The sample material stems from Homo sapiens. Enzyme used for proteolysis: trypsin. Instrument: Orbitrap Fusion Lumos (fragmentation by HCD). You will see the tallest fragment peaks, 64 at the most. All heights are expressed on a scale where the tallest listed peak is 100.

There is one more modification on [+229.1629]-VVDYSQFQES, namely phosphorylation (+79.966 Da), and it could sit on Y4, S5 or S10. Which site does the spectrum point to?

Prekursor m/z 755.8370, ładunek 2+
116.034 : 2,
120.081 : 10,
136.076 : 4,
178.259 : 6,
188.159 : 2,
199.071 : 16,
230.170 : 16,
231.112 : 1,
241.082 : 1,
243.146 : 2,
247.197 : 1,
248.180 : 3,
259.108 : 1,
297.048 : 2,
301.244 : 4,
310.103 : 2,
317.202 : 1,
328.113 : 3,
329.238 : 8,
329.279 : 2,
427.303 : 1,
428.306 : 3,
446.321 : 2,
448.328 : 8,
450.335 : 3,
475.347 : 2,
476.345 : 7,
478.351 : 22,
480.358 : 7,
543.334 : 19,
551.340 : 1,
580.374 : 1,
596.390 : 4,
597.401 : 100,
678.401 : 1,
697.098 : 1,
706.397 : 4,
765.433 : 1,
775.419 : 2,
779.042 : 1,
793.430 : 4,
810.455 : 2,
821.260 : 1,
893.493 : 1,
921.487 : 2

Modified at S10: [+229.1629]-VVDYSQFQES[+79.9663]. It is S10, and not S5, that fits b5+ at 793.430 and b6+ at 921.487. A modification at S10 accounts for b4+ at 706.397, b5+ at 793.430 and b6+ at 921.487, whereas one at Y4 does not.

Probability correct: 99%
Ions assigned:
mz,ion
120.081,immonium F
136.076,immonium Y
230.170,whole tag
297.048,y2-H2O+
301.244,a1+
329.238,b1+
428.306,b2+
543.334,b3+
678.401,a4+
706.397,b4+
765.433,a5+
775.419,b5-H2O+
793.430,b5+
893.493,a6+
921.487,b6+